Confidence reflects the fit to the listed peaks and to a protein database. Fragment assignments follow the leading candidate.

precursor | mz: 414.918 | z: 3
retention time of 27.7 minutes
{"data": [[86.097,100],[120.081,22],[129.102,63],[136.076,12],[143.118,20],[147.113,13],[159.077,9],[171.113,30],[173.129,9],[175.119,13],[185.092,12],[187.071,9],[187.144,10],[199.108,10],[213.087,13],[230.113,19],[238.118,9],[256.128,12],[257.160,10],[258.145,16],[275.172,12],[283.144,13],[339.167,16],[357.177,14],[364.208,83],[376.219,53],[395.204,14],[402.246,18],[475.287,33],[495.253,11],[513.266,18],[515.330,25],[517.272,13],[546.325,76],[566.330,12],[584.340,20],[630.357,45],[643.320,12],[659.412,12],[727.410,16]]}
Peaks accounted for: 147.113 (y1) | 275.172 (y2) | 376.219 (y3) | 475.287 (y4) | 546.325 (y5) | 659.412 (y6) | 584.340 (b6) | 129.102 (y1-H2O) | 257.160 (y2-H2O) | 258.145 (y2-NH3) | 566.330 (b6-H2O) | 238.118 (int. PSA-H2O) | 256.128 (int. PSA) | 357.177 (int. PSAT) | 86.097 (immonium L/I)
Top hit: VKPSATIAVTQK
Estimated probability: 0.99
Elemental formula: C55H99N15O17; Bond coverage: 6 of 11; Residues the ladder does not order: V1-T6
Probably co-isolated: TPDLVQR, 2+, precursor 414.73. Ions: 175.119 (y1) | 199.108 (b2) | 402.246 (y3) | 515.330 (y4) | 630.357 (y5) | 727.410 (y6)

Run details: The origin of the sample is Methylocystis hydrogenophila. The sample: strain: SC2; material: cells. Cleaved with trypsin. Acquisition instrument: Q Exactive.